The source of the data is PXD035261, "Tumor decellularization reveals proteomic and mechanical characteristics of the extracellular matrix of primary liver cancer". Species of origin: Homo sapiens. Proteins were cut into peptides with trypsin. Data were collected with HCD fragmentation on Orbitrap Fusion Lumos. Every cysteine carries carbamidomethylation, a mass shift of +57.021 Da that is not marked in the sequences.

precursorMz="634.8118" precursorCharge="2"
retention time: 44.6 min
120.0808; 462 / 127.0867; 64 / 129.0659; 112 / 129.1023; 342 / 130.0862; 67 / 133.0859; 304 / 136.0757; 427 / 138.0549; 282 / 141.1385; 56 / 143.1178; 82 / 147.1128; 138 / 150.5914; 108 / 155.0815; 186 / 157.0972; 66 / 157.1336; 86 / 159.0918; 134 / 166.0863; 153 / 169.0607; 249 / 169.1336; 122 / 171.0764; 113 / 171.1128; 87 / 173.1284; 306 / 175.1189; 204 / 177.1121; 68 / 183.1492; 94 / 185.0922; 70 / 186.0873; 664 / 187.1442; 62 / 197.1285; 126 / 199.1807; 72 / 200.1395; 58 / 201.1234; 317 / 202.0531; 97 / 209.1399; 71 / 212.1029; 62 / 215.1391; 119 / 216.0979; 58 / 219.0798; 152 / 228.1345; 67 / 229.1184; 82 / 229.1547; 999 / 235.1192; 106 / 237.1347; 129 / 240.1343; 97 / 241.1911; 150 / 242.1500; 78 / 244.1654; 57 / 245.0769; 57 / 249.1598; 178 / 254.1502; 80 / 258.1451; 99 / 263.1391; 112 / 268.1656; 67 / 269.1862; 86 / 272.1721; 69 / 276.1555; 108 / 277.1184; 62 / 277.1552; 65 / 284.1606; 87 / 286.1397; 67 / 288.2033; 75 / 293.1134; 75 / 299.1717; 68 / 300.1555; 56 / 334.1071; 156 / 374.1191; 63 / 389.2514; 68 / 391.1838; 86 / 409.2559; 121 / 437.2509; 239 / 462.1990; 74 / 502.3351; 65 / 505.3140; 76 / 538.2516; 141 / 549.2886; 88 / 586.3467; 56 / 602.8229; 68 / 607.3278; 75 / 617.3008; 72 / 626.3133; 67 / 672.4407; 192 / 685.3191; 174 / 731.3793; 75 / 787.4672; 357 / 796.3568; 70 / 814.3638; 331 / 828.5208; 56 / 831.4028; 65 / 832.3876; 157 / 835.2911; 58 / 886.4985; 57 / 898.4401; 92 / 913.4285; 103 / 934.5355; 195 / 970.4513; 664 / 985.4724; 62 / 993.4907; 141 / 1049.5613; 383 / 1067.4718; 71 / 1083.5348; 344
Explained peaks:
- y1+ +K, 147.1128
- y2+ +E, 276.1555
- y3+ +D, 391.1838
- y4+ +F, 538.2516
- y5+ +F, 685.3191
- y6+ +E, 814.3638
- y7+ +V, 913.4285
- y8+ +G, 970.4513
- y9+ +L, 1083.5348
- b2+ +GQ, 186.0873
- b3+ +L, 299.1717
- b7+, 731.3793
- y1-H2O+, 129.1023
- y1-NH3+, 130.0862
- y2-H2O+, 258.1451
- y6-H2O+, 796.3568
- b2-NH3+, 169.0607
- b5-H2O+, 437.2509
- int(GVE), 286.1397
- F immonium, 120.0808
Proposed peptide: GQLGVEFFDEK
Confidence: firm
Mods: none; Formula: C58H85N13O19; Monoisotopic mass: 1267.6085 Da; Matched intensity: 31%; Bonds covered: 9 of 10; Neutral mass: 1267.609 Da; Residues whose order the peaks leave open: G1-Q2